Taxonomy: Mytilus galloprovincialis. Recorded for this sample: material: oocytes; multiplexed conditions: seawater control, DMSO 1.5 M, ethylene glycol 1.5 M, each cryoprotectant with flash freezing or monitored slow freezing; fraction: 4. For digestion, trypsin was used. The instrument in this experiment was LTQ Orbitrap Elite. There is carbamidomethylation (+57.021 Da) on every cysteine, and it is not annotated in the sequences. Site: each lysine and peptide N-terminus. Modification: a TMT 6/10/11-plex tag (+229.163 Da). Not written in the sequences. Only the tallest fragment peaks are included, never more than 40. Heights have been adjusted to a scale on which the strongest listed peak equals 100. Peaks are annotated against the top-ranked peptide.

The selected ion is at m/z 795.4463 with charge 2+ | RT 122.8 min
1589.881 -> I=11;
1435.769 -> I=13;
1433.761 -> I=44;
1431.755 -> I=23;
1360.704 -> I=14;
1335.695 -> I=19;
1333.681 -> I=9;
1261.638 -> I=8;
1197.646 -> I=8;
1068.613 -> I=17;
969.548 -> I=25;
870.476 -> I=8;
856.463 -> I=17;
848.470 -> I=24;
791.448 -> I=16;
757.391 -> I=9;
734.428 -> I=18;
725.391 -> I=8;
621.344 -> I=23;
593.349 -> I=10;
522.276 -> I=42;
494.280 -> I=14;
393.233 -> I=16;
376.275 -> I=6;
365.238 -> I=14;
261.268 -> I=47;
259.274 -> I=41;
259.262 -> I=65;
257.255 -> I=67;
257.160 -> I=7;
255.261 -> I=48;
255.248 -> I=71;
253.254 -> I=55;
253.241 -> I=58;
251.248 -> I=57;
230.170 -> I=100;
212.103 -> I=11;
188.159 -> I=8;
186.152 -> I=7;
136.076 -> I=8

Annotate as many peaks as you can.
136.076: Y immonium
212.103: int. GGP
230.170: whole tag
257.160: y2-NH3
365.238: a1
393.233: b1
494.280: a2
522.276: b2
593.349: a3
621.344: b3
725.391: y7-NH3
734.428: b4
791.448: b5
848.470: b6
856.463: y9
969.548: y10
1068.613: y11
1589.881: precursor

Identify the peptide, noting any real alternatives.
YEVLGGPNSGLRV
Assignment confidence: 99%
Lower-ranked matches: none

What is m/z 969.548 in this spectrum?
mz=969.548; ion=y10; description=the last 10 residues (LGGPNSGLRV), charge 1+

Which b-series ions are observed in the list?
b1, b2, b3, b4, b5 and b6.